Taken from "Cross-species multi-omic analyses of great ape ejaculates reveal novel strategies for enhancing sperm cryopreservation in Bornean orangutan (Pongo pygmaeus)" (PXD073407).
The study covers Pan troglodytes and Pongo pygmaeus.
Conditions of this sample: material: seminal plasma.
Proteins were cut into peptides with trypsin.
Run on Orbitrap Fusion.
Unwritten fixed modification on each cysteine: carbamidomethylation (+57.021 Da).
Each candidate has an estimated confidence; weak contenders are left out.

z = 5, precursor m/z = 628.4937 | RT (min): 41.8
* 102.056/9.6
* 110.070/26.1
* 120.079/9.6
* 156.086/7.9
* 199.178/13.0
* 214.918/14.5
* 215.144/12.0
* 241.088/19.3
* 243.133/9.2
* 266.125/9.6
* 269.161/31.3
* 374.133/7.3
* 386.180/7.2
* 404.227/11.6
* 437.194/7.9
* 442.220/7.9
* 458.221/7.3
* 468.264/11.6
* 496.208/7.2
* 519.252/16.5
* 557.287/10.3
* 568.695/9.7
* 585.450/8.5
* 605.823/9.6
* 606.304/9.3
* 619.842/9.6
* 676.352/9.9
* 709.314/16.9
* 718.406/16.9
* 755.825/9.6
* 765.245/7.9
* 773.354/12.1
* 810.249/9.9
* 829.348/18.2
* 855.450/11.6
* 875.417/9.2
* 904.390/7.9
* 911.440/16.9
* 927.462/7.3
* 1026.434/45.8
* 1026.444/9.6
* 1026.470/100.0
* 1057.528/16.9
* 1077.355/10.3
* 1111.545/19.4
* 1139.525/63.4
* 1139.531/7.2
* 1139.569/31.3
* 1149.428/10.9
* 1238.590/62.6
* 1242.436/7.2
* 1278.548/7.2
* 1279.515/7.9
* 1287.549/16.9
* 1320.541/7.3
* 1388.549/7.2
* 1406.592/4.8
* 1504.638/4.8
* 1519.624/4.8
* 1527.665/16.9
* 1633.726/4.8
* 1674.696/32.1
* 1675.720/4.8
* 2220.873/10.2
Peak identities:
- 102.06: imm. E
- 110.07: imm. H
- 266.13: b2
- 269.16: y2
- 468.26: y4
- 676.35: b13^2+
- 718.41: y6
- 829.35: y14-NH3^2+
- 855.45: y7
- 911.44: b9
- 1026.44: b10
- 1057.53: y9
- 1111.55: a11
- 1139.53: b11
- 1238.59: b12
- 1287.55: y11
- 1527.67: y13-H2O
- 1674.70: y14
Call: HQHGSHGGLDIVIIEEEDDSDHHLAQHL
Estimated probability: 90%
Modified residues: none
Molecular formula: C133H200N42O47
Precursor error: -7.3 ppm
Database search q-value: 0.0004
Cleavage: one end was not made by the enzyme
Order taken from the database: H1-Q2, H3-L9, S20-D21, H23-L24, A25-Q26, H27-L28